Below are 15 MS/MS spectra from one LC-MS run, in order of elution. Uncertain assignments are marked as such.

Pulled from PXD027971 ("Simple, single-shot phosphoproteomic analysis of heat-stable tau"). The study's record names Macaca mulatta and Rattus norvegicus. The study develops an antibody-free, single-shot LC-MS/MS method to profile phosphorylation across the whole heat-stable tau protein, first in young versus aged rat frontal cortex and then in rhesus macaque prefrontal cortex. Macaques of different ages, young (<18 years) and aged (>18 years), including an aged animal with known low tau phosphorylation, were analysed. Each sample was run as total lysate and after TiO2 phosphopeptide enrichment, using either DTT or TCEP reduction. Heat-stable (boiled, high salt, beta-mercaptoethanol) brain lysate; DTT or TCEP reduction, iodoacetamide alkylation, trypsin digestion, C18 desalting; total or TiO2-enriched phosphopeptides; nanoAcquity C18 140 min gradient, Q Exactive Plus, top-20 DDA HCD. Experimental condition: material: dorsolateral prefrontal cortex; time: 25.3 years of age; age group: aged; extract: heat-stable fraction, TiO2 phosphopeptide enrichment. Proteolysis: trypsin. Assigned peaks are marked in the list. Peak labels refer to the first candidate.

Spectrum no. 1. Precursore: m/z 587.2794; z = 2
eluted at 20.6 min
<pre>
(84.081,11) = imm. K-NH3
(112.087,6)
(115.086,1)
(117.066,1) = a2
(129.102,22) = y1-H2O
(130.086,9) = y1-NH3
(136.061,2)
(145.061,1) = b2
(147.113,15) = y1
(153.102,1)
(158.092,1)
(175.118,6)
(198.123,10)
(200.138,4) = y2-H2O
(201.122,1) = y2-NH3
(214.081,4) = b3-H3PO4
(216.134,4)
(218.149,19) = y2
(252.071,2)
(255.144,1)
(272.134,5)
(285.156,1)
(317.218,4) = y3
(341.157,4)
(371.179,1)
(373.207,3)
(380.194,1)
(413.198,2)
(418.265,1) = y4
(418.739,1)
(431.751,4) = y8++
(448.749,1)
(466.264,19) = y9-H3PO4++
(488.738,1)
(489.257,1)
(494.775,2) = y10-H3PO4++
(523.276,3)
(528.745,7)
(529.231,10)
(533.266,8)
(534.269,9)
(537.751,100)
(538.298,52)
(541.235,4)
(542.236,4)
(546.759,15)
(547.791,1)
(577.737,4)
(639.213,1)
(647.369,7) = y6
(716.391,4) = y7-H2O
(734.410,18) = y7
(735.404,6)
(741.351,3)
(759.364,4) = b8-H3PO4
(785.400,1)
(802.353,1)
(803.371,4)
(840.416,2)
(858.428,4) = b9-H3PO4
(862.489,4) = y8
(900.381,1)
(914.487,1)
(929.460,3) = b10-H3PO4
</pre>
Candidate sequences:
* SGS[Phospho]KSTQTVAK, 0.99
Formula: C44H81N14O21P; Theoretical neutral mass: 1172.5438 Da; Bond coverage: 8 of 10; Order taken from the database: S1-G2, T6-Q7

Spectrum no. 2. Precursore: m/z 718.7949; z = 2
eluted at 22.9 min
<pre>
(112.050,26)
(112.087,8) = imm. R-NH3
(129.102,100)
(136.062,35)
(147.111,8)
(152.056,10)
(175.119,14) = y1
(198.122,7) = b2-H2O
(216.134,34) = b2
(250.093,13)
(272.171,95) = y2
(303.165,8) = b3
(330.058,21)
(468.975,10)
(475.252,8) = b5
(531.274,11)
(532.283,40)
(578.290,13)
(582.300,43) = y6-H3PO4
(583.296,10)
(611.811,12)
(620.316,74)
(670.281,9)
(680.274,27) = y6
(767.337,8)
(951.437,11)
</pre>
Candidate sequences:
* SKSATTT[Phospho]PSGS[Phospho]PR, 0.70
* SKSATT[Phospho]TPSGS[Phospho]PR, 0.15
* SKSAT[Phospho]TTPSGS[Phospho]PR, 0.10
These differ only in where the modification sits.

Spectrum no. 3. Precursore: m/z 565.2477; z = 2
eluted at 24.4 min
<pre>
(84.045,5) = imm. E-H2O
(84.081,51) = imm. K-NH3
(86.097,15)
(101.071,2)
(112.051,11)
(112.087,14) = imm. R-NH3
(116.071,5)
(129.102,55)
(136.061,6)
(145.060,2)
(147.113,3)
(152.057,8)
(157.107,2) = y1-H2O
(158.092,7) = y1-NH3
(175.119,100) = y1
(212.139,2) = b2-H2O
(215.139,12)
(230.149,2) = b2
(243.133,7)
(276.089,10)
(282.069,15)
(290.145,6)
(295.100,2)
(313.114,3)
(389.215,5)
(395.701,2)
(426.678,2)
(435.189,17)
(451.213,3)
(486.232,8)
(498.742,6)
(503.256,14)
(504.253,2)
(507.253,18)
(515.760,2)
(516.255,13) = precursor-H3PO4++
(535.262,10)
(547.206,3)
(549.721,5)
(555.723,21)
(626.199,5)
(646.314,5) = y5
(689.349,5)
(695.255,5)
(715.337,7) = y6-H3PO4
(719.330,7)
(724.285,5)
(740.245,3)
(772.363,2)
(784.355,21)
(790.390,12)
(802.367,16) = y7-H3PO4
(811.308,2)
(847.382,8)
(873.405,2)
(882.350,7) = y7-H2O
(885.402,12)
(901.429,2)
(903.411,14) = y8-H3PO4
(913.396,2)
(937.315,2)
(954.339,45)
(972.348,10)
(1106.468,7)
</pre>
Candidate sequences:
* KTSS[Phospho]EENVR, 0.80
* KTS[Phospho]SEENVR, 0.15
These differ only in where the modification sits.

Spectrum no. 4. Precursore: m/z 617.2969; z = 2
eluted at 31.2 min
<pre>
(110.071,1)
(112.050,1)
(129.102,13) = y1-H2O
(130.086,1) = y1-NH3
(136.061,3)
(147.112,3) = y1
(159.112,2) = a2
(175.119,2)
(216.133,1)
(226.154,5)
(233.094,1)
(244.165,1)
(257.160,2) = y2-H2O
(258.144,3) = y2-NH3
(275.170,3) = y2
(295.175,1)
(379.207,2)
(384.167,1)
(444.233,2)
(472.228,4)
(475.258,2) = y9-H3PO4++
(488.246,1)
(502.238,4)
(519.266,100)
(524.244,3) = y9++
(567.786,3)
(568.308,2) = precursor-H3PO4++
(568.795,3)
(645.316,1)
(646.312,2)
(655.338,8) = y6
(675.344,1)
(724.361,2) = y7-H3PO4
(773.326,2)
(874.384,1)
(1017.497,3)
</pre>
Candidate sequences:
* VSPKS[Phospho]PPADQK, 0.90
Formula: C50H85N14O20P; Theoretical neutral mass: 1232.5802 Da; Bond coverage: 4 of 10; Order taken from the database: V1-S2, P3-S5, P6-D9

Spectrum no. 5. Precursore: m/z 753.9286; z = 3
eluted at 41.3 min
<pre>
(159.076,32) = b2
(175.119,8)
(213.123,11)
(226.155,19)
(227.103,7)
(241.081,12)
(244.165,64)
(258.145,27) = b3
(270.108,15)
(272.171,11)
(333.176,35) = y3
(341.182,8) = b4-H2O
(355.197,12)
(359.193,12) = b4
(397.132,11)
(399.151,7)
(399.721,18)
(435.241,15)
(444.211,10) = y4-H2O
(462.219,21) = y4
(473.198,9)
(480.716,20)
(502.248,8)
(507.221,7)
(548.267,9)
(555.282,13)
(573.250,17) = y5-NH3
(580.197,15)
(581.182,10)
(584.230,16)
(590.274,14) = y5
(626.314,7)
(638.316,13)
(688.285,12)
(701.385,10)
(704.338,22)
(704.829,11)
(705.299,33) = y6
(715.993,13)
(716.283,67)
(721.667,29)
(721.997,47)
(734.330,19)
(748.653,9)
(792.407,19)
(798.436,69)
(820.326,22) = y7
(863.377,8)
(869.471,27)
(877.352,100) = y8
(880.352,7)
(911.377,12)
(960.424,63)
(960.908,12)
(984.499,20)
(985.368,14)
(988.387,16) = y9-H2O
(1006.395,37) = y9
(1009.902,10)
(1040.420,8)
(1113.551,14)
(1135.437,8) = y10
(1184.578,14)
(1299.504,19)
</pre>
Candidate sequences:
* TGVTSTS[Phospho]DS[Phospho]EEEGDDQEGEK, 0.25
* TGVTS[Phospho]TSDS[Phospho]EEEGDDQEGEK, 0.15
* TGVTS[Phospho]TS[Phospho]DSEEEGDDQEGEK, 0.15
* TGVTST[Phospho]SDS[Phospho]EEEGDDQEGEK, 0.15
These differ only in where the modification sits.

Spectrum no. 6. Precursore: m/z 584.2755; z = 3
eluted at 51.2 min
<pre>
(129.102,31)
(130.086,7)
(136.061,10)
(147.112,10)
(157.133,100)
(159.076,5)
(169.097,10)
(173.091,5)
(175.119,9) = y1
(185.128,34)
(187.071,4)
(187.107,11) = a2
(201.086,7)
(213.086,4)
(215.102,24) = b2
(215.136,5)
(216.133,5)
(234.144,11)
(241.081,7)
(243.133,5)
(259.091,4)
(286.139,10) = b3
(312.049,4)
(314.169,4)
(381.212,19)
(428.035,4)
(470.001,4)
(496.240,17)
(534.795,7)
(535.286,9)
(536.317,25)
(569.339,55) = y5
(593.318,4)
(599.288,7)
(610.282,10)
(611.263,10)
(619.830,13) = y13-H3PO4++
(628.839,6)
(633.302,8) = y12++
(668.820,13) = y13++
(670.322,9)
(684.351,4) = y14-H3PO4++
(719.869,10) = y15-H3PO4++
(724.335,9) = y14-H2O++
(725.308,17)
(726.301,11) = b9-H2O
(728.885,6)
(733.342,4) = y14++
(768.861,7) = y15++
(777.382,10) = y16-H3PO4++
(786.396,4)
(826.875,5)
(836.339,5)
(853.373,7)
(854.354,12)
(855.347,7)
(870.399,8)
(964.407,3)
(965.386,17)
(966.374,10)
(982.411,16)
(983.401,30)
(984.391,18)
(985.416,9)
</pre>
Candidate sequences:
* VDAEAGGSGTRT[Phospho]PPLSR, 0.45
* VDAEAGGS[Phospho]GTRTPPLSR, 0.30
* VDAEAGGSGT[Phospho]RTPPLSR, 0.15
These differ only in where the modification sits.

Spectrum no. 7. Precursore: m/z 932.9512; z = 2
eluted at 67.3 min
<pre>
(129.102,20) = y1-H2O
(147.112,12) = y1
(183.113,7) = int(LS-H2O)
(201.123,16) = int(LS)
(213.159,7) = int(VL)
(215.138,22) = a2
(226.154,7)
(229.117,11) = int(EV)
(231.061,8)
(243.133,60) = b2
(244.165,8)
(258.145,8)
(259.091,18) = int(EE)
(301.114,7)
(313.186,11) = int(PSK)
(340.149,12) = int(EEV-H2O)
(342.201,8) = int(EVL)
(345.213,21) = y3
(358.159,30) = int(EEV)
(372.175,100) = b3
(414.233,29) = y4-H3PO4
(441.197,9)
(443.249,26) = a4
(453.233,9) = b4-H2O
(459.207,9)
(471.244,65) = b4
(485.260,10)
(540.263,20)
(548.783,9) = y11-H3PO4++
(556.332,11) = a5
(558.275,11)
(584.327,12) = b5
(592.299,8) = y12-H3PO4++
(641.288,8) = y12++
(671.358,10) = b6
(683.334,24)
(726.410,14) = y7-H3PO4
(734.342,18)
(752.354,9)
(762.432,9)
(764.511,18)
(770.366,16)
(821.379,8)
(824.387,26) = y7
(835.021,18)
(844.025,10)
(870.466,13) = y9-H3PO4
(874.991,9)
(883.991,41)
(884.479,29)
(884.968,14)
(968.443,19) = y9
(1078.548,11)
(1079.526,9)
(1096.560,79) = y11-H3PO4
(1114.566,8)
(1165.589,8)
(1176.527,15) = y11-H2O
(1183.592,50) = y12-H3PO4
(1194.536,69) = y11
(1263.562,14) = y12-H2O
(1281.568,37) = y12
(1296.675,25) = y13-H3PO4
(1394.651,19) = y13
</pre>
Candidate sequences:
* IEEVLSPEGSPSKS[Phospho]PTK, 0.95
Formula: C77H130N19O32P; Theoretical neutral mass: 1863.8867 Da; Bond coverage: 9 of 16; Order taken from the database: I1-E2, P7-E8, G9-S10, P11-S14, P15-T16

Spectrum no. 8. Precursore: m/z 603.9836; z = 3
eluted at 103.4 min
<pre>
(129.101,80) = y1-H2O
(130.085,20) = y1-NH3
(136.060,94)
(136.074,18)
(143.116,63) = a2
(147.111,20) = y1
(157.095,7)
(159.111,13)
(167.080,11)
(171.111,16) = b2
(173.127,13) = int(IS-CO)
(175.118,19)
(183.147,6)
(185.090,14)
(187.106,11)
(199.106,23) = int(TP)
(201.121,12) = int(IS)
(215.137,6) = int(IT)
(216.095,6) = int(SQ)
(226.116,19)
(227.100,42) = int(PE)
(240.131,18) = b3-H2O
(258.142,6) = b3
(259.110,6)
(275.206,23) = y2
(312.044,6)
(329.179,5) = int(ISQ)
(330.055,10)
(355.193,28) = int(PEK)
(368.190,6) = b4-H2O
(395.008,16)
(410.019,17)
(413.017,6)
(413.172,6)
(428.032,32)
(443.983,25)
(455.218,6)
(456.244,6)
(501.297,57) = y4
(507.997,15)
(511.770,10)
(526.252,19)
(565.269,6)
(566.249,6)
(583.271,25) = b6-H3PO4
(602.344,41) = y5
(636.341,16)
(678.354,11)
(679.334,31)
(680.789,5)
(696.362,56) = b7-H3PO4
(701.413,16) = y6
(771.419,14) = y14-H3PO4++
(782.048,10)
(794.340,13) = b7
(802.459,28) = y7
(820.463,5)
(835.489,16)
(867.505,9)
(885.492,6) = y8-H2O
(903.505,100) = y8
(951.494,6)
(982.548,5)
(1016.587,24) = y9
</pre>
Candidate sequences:
* GISQT[Phospho]NLITTVTPEKK, 0.55
* GIS[Phospho]QTNLITTVTPEKK, 0.40
These differ only in where the modification sits.

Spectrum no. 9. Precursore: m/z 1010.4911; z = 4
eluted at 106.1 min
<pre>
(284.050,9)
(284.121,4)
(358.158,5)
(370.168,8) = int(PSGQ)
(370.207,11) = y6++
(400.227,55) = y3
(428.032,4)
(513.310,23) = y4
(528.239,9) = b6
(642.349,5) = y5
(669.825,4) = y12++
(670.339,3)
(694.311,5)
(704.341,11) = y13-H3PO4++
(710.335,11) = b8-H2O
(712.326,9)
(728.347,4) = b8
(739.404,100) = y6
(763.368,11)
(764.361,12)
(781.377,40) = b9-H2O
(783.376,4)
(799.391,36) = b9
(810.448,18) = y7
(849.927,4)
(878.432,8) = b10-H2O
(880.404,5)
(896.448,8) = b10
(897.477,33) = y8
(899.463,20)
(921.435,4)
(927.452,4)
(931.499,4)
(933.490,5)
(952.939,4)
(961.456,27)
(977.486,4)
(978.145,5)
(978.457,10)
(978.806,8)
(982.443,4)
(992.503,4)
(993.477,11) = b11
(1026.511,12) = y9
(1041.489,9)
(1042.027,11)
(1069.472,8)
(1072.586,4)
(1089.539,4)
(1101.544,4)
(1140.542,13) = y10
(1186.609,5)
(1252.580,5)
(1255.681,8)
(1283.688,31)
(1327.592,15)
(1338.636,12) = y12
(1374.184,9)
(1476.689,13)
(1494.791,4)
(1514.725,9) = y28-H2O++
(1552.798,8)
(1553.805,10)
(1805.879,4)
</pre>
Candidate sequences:
* TGPSGQSLAPPPPPYRQPPGVPNGPSS[Phospho]PTNESAPELPQR, 0.85
Formula: C173H269N50O60P; Theoretical neutral mass: 4037.9273 Da; Bond coverage: 14 of 38; Order taken from the database: T1-Q6, S7-L8, P12-S27, P28-T29, P37-R39

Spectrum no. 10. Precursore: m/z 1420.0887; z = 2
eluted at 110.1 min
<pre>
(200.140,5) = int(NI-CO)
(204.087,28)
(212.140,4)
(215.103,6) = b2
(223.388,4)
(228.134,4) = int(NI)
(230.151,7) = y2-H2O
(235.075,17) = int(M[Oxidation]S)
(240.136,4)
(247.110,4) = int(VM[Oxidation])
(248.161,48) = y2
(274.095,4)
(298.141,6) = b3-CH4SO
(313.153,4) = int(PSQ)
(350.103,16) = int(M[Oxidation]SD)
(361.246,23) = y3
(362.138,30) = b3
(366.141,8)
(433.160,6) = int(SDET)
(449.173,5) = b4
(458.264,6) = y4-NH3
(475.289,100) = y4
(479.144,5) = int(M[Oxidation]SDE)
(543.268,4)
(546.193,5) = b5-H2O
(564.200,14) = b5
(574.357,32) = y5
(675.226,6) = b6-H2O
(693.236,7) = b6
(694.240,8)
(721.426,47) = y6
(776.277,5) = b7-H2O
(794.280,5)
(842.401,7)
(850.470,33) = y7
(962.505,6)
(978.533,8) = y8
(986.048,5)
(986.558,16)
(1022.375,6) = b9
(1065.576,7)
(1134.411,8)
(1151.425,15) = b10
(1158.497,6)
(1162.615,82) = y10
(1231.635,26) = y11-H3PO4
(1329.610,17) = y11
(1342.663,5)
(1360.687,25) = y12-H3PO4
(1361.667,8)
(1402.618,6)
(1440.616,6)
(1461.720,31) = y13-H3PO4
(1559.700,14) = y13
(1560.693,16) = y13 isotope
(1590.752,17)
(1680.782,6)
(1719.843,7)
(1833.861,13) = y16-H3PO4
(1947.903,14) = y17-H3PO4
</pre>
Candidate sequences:
* DVM[Oxidation]SDETNNEETES[Phospho]PSQEFVNITK, 0.90
Formula: C112H176N29O53PS; Theoretical neutral mass: 2838.1427 Da; Bond coverage: 17 of 23; Order taken from the database: D1-V2, T7-N9, T12-E13, P15-S16, T23-K24

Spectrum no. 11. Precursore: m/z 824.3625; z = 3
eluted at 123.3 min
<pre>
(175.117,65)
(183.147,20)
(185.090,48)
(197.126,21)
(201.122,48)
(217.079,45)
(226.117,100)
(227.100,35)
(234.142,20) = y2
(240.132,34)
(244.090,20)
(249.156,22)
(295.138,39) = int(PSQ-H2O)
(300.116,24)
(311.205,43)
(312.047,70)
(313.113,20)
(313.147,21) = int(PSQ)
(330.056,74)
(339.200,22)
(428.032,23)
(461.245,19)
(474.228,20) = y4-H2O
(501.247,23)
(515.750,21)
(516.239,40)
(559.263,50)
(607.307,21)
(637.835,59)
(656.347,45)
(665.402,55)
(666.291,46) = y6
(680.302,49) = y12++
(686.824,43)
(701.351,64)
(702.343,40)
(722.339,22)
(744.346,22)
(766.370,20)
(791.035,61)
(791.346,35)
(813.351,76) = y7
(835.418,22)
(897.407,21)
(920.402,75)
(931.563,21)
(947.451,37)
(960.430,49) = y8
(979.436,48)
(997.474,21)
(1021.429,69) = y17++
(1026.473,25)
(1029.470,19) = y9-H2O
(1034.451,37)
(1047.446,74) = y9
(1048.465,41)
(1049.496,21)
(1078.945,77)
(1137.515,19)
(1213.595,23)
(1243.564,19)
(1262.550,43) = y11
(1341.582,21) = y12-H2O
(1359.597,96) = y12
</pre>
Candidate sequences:
* QITSPY[Phospho]ENVPSQSFFSSEESK, 0.60
* QITS[Phospho]PYENVPSQSFFSSEESK, 0.30
These differ only in where the modification sits.

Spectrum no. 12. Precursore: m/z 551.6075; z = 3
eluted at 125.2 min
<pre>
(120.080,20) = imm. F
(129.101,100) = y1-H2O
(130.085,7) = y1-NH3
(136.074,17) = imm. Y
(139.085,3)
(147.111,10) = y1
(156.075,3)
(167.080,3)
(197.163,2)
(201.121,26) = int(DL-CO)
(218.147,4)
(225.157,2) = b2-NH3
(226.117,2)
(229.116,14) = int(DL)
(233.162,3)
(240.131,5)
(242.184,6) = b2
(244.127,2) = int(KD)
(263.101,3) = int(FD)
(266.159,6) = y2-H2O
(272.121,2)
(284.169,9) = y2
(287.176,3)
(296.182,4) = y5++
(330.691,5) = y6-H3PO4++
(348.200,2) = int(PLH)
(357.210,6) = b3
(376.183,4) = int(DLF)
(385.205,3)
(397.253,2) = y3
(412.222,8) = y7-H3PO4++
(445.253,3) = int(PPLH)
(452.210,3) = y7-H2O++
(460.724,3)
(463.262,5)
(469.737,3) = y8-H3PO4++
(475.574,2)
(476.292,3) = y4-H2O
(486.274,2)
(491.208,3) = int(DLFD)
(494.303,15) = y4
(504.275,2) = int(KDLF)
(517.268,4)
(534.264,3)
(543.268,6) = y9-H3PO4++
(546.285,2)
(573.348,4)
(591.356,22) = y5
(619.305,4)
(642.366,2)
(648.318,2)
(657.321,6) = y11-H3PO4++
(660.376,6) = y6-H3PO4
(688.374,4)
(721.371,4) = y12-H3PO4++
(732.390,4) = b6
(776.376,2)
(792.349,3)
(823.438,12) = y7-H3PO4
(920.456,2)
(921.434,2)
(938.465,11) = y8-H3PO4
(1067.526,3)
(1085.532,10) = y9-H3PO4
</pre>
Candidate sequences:
* LKDLFDYS[Phospho]PPLHK, 0.99
Formula: C75H114N17O23P; Theoretical neutral mass: 1651.8011 Da; Bond coverage: 8 of 12; Order taken from the database: L1-K2, L4-D6, Y7-S8

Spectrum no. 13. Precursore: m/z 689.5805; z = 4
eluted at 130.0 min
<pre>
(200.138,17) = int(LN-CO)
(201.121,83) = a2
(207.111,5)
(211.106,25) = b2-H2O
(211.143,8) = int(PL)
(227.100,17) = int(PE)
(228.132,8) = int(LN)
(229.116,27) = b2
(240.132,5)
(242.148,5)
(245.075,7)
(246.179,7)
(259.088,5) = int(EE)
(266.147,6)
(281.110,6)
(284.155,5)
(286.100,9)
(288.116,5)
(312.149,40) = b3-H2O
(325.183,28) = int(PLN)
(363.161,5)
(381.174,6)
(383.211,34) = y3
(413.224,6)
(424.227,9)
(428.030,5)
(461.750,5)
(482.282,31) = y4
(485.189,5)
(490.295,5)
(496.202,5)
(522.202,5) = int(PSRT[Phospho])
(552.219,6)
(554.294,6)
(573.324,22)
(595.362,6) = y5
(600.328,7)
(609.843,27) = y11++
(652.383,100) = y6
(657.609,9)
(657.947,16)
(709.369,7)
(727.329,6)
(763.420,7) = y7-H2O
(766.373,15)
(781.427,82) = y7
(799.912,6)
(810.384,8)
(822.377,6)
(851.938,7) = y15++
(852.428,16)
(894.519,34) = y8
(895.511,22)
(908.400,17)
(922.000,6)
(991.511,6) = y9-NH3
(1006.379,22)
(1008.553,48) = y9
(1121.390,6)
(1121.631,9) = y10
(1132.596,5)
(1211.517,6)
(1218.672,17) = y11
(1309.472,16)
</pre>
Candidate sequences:
* EVTSDPSRT[Phospho]PEEEPLNLEGLVAHR, 0.35
* EVTSDPS[Phospho]RTPEEEPLNLEGLVAHR, 0.25
* EVTS[Phospho]DPSRTPEEEPLNLEGLVAHR, 0.20
* EVT[Phospho]SDPSRTPEEEPLNLEGLVAHR, 0.10
These differ only in where the modification sits.

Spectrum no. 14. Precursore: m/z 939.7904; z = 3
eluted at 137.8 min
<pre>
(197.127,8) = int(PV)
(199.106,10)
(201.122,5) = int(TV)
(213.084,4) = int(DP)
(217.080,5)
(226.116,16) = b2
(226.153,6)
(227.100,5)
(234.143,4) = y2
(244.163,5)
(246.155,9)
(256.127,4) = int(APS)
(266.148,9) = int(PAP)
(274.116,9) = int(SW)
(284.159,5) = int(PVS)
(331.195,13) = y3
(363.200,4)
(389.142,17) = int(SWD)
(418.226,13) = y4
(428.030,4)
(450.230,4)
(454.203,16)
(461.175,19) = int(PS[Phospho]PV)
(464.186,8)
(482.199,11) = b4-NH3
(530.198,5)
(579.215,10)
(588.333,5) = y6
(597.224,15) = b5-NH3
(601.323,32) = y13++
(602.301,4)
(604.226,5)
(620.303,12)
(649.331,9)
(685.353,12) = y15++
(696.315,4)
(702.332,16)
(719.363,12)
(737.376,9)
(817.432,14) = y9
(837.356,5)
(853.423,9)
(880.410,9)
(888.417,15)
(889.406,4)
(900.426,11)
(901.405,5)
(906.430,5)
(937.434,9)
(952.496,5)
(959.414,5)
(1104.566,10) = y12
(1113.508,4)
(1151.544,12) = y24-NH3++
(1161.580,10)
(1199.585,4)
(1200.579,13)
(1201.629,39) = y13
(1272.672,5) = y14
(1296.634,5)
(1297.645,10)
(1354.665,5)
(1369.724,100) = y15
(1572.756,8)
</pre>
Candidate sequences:
* QPSWDPS[Phospho]PVSSTVPAPSSLSAAAVSPSK, 0.75
* QPSWDPSPVS[Phospho]STVPAPSSLSAAAVSPSK, 0.05
* QPSWDPSPVSS[Phospho]TVPAPSSLSAAAVSPSK, 0.05
These differ only in where the modification sits.

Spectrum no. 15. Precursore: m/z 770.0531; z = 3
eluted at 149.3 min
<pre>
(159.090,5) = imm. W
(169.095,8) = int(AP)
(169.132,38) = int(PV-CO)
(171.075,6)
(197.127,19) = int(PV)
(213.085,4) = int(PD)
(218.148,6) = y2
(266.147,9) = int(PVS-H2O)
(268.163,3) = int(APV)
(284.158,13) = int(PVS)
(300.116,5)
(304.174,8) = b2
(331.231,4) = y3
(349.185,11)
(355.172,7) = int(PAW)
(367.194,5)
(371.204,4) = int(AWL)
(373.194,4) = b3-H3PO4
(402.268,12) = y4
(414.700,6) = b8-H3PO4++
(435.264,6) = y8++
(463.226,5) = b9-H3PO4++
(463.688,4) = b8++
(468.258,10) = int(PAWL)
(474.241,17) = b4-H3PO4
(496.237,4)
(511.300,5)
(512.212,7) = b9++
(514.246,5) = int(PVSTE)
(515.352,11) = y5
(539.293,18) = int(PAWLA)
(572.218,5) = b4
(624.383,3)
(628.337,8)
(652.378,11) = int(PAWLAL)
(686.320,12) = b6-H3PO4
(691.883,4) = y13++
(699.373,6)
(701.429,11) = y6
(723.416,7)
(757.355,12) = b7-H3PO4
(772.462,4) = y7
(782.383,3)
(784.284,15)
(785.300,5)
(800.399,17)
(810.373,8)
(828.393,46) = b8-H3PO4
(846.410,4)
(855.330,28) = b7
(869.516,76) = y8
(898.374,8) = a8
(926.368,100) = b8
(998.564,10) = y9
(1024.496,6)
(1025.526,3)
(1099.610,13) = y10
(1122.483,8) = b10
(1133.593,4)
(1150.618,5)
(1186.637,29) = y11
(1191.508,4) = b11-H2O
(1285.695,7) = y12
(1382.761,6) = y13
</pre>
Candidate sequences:
* RFS[Phospho]TPDAAPVSTEPAWLALAK, 0.60
* RFST[Phospho]PDAAPVSTEPAWLALAK, 0.35
These differ only in where the modification sits.